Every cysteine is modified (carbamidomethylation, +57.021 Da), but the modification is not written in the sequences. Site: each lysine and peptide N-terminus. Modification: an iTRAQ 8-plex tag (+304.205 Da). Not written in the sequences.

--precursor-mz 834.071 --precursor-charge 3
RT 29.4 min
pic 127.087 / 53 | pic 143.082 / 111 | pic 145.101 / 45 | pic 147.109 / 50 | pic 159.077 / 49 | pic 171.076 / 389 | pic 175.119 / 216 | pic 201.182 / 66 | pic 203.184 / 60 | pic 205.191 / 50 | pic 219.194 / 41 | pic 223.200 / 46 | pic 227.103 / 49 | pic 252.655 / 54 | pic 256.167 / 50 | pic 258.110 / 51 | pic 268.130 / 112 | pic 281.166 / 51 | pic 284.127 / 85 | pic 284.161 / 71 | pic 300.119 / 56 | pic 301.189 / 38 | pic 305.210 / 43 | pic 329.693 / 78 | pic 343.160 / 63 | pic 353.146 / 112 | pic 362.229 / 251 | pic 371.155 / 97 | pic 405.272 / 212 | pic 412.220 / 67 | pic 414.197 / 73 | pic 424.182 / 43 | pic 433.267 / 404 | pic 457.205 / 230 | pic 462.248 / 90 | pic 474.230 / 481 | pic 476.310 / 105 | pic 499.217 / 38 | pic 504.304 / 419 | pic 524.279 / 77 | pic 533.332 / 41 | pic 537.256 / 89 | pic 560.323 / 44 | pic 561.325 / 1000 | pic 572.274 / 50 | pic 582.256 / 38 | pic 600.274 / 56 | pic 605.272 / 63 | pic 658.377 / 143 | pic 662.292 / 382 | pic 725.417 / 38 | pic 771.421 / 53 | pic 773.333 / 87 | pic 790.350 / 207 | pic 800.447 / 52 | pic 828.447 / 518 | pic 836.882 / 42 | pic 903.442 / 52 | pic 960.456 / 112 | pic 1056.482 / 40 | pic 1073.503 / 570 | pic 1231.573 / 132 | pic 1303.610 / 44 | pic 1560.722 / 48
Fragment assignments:
| m/z | ion |
|---|---|
| 175.119 | y1 +R |
| 474.230 | y4 +P[+15.9949]GE |
| 605.272 | y5 +M |
| 662.292 | y6 +G |
| 790.350 | y7 +Q |
| 903.442 | y8 +L |
| 960.456 | y9 +G |
| 1073.503 | y10 +P[+15.9949] |
| 537.256 | y10 2+ |
| 1231.573 | y12 +GT |
| 836.882 | y17 2+ |
| 362.229 | b1 +G |
| 433.267 | b2 +A |
| 504.304 | b3 +A |
| 561.325 | b4 +G |
| 658.377 | b5 +P |
| 771.421 | b6 +P[+15.9949] |
| 828.447 | b7 +G |
| 457.205 | y4-NH3 |
| 773.333 | y7-NH3 |
| 1056.482 | y10-NH3 |
| 405.272 | a2 |
| 476.310 | a3 |
| 533.332 | a4 |
| 143.082 | AA internal |
| 159.077 | SA internal |
| 171.076 | P[+15.9949]G internal |
| 227.103 | P[+15.9949]P[+15.9949] internal |
| 258.110 | P[+15.9949]GS internal |
| 268.130 | GPP[+15.9949] internal |
| 284.161 | P[+15.9949]GL internal |
| 300.119 | P[+15.9949]GE internal |
| 343.160 | AGTP[+15.9949] internal |
| 371.155 | P[+15.9949]P[+15.9949]GS internal |
| 412.220 | P[+15.9949]GLQ internal |
| 499.217 | P[+15.9949]P[+15.9949]GSAG internal |
| 305.210 | intact tag |
Suggested sequence: GAAGPP[+15.9949]GP[+15.9949]P[+15.9949]GSAGTP[+15.9949]GLQGMP[+15.9949]GER, more likely than not
Neutral mass: 2499.191 Da

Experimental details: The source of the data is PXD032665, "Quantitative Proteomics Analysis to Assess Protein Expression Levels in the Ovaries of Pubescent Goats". In terms of species, the sample is from Capra hircus. Sample conditions: strain: Anhui white goat; material: ovary; itraq mix: prepubertal and pubertal ovaries. Proteins were subjected to digestion with trypsin. Which instrument? Q Exactive HF.